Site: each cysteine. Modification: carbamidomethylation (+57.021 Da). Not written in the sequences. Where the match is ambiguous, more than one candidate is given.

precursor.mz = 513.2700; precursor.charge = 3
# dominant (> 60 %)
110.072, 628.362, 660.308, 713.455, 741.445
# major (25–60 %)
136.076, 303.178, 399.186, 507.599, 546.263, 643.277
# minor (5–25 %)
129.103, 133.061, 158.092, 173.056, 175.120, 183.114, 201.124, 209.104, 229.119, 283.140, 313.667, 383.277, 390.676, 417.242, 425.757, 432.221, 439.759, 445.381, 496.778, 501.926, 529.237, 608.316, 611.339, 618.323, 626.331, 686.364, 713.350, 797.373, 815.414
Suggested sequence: RILMNLHNNEAGR
Assignment confidence: 0.90
Molecular formula: C63H108N24O19S
Theoretical neutral mass: 1536.7943 Da
Error: -4.0 ppm
Explained intensity: 72%
Bond coverage: 8 of 12
Protein: Protein Wnt-5a (WNT5A, P41221)
Protein positions: 215-227
Observed mass: 1536.788 Da
Labelled peaks: 110.072: immonium H; 158.092: y_1-NH3; 175.120: y_1; 303.178: y_3; 383.277: b_3; 390.676: y_7-NH3^2; 399.186: y_7^2; 432.221: y_4; 439.759: b_7^2; 496.778: b_8^2; 507.599: precursor-NH3^3; 529.237: y_5-NH3; 546.263: y_5; 611.339: b_5-NH3; 618.323: b_10^2; 628.362: b_5; 643.277: y_6-NH3; 660.308: y_6; 713.455: a_6; 741.445: b_6; 797.373: y_7

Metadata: Material from Homo sapiens was analysed. Ion dissociation was performed by HCD.